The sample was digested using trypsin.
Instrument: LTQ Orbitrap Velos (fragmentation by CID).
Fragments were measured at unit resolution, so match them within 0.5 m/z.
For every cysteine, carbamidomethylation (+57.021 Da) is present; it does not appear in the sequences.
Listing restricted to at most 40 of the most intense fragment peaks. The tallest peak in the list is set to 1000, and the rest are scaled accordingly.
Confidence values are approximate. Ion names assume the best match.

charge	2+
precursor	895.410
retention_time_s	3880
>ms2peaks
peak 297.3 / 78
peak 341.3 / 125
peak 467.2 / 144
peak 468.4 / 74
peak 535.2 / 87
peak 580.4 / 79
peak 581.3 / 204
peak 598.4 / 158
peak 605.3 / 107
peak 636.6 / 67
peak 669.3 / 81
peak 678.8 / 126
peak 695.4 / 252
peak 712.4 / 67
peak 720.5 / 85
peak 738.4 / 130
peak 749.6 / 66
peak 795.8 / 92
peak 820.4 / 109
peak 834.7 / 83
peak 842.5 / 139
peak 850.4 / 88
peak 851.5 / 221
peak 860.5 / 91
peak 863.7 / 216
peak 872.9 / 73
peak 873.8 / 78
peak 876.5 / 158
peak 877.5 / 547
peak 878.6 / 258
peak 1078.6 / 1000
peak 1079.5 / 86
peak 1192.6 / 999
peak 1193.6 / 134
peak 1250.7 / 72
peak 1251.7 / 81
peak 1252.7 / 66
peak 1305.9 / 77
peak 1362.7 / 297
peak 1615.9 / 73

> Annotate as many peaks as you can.
y5 = 605.3, y6 +D = 720.5, y9 +PM[Oxidation]N = 1078.6, y10 +N = 1192.6, y12 +GI = 1362.7, y13 2+ +L = 738.4, y14 2+ +N = 795.8, b6 = 598.4, b7 +N = 712.4, b15 = 1615.9, b3-H2O = 297.3, b5-H2O = 467.2, b6-H2O = 580.4, b6-NH3 = 581.3, b7-NH3 = 695.4, y9 M+1 = 1079.5, y10 M+1 = 1193.6

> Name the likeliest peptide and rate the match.
1) EANLGINPM[Oxidation]NDGEMIR (confidence 0.95)